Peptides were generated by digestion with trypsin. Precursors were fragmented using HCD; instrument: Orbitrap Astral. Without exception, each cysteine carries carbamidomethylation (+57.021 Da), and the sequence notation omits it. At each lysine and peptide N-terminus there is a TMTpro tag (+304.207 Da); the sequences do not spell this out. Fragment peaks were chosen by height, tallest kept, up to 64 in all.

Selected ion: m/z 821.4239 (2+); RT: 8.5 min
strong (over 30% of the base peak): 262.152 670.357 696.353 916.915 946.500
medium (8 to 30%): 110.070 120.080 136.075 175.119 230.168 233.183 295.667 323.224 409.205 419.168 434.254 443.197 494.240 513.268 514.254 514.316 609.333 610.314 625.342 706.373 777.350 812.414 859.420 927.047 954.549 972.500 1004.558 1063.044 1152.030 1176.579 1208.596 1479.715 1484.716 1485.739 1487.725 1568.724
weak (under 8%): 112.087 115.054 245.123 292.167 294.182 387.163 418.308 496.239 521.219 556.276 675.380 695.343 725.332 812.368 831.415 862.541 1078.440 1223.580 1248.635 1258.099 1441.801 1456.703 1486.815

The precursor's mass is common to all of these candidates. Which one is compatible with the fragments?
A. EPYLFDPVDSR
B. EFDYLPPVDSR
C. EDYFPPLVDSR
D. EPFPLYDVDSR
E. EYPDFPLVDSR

B: EFDYLPPVDSR. Match counts for b and y ions: 5 for A, 9 for B, 5 for C, 5 for D and 4 for E.

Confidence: very high, 99%
Labelled peaks:
| m/z | ion |
|---|---|
| 175.119 | y1 |
| 262.152 | y2 |
| 670.357 | y6 |
| 946.500 | y8 |
| 1208.596 | y10 |
| 434.254 | b1 |
| 696.353 | b3 |
| 859.420 | b4 |
| 972.500 | b5 |
| 245.123 | y2-NH3 |
| 556.276 | y5-NH3 |
| 812.414 | precursor-H2O^2 |
| 294.182 | int(PPV) |
| 409.205 | int(PPVD) |
| 496.239 | int(PPVDS) |
| 112.087 | Imm-R-NH3 |
| 120.080 | Imm-F |
| 136.075 | Imm-Y |